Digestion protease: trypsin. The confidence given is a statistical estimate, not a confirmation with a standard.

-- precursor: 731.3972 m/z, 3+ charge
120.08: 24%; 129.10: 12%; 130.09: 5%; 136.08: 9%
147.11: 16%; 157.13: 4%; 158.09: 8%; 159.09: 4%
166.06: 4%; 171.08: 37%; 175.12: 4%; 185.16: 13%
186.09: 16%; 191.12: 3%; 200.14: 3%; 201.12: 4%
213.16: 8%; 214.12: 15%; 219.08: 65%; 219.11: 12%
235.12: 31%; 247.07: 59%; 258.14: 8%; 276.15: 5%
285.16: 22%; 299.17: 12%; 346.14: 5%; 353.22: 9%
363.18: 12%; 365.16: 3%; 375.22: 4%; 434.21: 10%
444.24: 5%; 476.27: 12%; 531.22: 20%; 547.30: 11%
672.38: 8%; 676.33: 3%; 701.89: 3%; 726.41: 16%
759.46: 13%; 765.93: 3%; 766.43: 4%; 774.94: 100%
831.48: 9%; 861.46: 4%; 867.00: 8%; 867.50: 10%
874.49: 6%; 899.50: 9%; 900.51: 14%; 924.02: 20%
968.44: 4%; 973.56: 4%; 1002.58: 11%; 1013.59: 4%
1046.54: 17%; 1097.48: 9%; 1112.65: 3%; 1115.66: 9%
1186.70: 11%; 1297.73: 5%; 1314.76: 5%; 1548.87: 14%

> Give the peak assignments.
129.10 -> y1-H2O, 130.09 -> y1-NH3, 147.11 -> y1, 158.09 -> internal NA-CO, 186.09 -> internal NA, 201.12 -> internal TV, 214.12 -> internal VN, 219.08 -> a2, 235.12 -> internal PH, 247.07 -> b2, 258.14 -> y2-H2O, 276.15 -> y2, 285.16 -> internal VNA, 299.17 -> internal NAI, 346.14 -> b3, 363.18 -> internal PHQ, 375.22 -> y3, 434.21 -> internal PHQA, 476.27 -> y4, 531.22 -> b5, 547.30 -> internal PHQAI, 726.41 -> y13^2, 759.46 -> y7, 765.93 -> y14-H2O^2, 766.43 -> y14-NH3^2, 774.94 -> y14^2, 831.48 -> y15^2, 867.00 -> y16^2, 867.50 -> y16^2 M+1, 874.49 -> y8, 924.02 -> y17^2, 973.56 -> y18^2, 1002.58 -> y9, 1115.66 -> y10, 1186.70 -> y11, 1297.73 -> y12-NH3, 1314.76 -> y12, 1548.87 -> y14

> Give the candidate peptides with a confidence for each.
DMVNAIPHQAIKDGLLTVEK [firm]

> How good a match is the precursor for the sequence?
The mass error is +1.2 ppm, as the calculated m/z is 731.3963.

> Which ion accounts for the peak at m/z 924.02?
The ion observed at m/z 924.02 is y17^2. It represents the last 17 residues (NAIPHQAIKDGLLTVEK), charge 2+.

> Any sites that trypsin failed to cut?
1 missed, following K12.